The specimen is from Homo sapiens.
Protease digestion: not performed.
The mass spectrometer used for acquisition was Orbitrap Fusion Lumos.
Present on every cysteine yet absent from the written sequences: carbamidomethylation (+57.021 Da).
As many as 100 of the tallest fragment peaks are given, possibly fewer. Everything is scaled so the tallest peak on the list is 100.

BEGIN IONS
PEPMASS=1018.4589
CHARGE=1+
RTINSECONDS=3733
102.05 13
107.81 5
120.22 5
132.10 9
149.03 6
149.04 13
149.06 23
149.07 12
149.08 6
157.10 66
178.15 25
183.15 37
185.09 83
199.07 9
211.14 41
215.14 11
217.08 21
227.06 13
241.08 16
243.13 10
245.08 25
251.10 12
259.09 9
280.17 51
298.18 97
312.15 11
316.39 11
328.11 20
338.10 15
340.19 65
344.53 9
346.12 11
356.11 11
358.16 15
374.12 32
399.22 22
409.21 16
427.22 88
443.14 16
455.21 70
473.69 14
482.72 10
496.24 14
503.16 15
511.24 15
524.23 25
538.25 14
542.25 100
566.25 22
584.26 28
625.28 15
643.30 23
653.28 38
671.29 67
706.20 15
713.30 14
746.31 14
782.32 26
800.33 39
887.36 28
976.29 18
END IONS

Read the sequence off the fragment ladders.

The precursor appears at m/z 1018.4589 with charge 1+; its neutral mass is 1017.452 Da.

For the b series, read from the N-terminus and start from a proton (1.007):
b2 185.09: +184.08 = a gap that may be P + S (this step gives no order)
b3 298.18: +113.09 = L/I
b4 427.22: +129.04 = E
b5 542.25: +115.03 = D
b6 671.29: +129.04 = E
b7 800.33: +129.04 = E
b8 887.36: +87.03 = S
From the last b ion up to MH+ less water: 113.09 = L/I

That gives <gap 184.08>LEDEESL; these steps do not settle the rest. Any L could be I.

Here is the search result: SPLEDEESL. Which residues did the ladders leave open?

- SP: calculated 184.085, observed 184.08
The peptide's calculated mass is 1017.450 Da.

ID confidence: 0.99
Explained peaks:
132.10  y1
185.09  b2
298.18  b3
427.22  b4
542.25  b5
671.29  b6
800.33  b7
887.36  b8
409.21  b4-18
524.23  b5-18
653.28  b6-18
782.32  b7-18
157.10  a2
399.22  a4
643.30  a6
183.15  internal-PL-28
199.07  internal-ES-18
211.14  internal-PL
215.14  internal-LE-28
217.08  internal-ES
227.06  internal-ED-18
241.08  internal-EE-18
243.13  internal-LE
245.08  internal-ED
259.09  internal-EE
328.11  internal-EES-18
340.19  internal-PLE
346.12  internal-EES
356.11  internal-EDE-18
358.16  internal-LED
374.12  internal-EDE
455.21  internal-PLED
503.16  internal-EDEE
584.26  internal-PLEDE
713.30  internal-PLEDEE
102.05  imm(E)